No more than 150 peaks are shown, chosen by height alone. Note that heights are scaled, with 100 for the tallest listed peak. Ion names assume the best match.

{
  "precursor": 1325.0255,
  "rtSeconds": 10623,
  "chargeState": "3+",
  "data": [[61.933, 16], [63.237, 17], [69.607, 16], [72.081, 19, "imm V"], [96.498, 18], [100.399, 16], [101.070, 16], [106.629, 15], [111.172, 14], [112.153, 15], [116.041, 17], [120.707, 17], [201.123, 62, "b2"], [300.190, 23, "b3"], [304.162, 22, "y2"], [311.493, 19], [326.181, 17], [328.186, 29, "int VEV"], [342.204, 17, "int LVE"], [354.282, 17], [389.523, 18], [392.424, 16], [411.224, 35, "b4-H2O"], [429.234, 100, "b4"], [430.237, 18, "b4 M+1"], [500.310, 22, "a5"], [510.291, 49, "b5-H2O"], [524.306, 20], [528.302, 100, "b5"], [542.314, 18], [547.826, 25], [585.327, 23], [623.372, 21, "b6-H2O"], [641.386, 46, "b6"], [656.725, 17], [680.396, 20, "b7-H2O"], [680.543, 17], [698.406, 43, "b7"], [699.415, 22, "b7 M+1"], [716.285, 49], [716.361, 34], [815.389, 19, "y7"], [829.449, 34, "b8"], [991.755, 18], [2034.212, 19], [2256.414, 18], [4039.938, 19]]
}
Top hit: SLVEVLGMLPLGGTDTPTSNSVHTLNLAGLAVPIADDER (low)

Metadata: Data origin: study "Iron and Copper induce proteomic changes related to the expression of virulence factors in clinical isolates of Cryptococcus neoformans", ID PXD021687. Source organism: Cryptococcus neoformans VNI. Sample details: strain: clinical isolate 2807 (VNI); material: cytoplasmic protein extract of yeast cells; medium: minimal medium. Protease for the digest: trypsin. The data come from Q Exactive HF.